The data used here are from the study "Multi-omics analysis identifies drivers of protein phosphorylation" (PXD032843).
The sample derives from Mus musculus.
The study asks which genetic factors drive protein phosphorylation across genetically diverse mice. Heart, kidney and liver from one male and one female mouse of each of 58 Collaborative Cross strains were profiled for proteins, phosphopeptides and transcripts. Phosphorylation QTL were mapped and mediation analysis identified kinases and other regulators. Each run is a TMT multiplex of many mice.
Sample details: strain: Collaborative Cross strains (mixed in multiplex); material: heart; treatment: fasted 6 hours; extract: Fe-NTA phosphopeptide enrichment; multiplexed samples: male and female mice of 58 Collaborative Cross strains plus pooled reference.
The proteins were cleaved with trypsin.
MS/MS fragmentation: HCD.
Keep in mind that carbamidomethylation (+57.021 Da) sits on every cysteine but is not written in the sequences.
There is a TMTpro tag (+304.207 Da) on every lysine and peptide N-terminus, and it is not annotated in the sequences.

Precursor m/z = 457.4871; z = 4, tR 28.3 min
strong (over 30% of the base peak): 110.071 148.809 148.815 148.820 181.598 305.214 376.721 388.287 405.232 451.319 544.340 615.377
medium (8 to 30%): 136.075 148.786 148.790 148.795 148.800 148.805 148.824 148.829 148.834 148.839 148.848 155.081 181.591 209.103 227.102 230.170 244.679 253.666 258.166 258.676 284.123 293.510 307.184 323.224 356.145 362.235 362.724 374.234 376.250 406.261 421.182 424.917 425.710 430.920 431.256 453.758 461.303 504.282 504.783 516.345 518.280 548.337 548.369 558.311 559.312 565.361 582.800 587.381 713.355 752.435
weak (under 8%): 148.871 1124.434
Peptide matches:
  GS(+79.97)LAHGPEENK (confident, 99%)
Modified residues: phosphorylation on S2
Elemental formula: C63[13C]14H126N17[15N]4O27P
Share of listed intensity explained: 48%
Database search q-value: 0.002
Organism: Mus musculus
Fragment annotation: 305.214 -> cleaved tag; 615.377 -> b4-H3PO4; 451.319 -> y1; 110.071 -> imm. H; 405.232 -> b6-H3PO4 2+; 376.721 -> b5-H3PO4 2+; 544.340 -> b3-H3PO4; 518.280 -> b8-H3PO4 2+; 431.256 -> b2-H3PO4; 362.235 -> b1; 752.435 -> b5-H3PO4; 453.758 -> b7-H3PO4 2+; 582.800 -> b9-H3PO4 2+; 548.337 -> y2-NH3; 713.355 -> b4; 565.361 -> y2; 421.182 -> HGPE internal; 284.123 -> GPE internal; 425.710 -> b5 2+; 356.145 -> PEE internal